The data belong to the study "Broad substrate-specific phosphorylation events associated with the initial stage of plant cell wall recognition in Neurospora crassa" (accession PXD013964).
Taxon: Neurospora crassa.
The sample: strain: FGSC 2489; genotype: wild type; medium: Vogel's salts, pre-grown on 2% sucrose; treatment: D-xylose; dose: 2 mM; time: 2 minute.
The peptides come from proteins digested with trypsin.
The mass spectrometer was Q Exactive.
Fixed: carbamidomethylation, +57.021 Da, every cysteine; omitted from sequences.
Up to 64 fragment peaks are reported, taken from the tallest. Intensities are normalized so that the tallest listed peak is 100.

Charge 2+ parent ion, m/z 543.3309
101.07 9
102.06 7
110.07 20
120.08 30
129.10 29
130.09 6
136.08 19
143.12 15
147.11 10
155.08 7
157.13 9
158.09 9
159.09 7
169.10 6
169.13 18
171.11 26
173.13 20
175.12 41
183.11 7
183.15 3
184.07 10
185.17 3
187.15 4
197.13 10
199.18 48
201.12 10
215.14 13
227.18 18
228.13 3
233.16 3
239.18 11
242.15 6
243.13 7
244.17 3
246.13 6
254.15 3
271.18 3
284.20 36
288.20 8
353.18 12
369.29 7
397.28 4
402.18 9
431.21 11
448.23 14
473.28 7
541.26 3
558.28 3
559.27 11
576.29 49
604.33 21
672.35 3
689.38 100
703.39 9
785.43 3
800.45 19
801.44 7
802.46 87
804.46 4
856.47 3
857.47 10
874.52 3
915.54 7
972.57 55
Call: IGIIIQCLR [99%]
Mass error: +4.2 ppm
Bonds covered: 8 of 8
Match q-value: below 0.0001
From protein: Acyl-CoA dehydrogenase (acd-1, Q7S582)
Neutral mass: 1084.647 Da
Fragment assignments:
y1 175.12
y2 288.20
y3 448.23
y4 576.29
y5 689.38
y6 802.46
y7 915.54
y8 972.57
b2 171.11
b3 284.20
b4 397.28
y1-NH3 158.09
y2-NH3 271.18
y3-NH3 431.21
y4-H2O 558.28
y4-NH3 559.27
y5-NH3 672.35
y6-NH3 785.43
a2 143.12
a4 369.29
II-CO internal 199.18
II internal 227.18
IQ internal 242.15
IQC internal 402.18
imm Q 101.07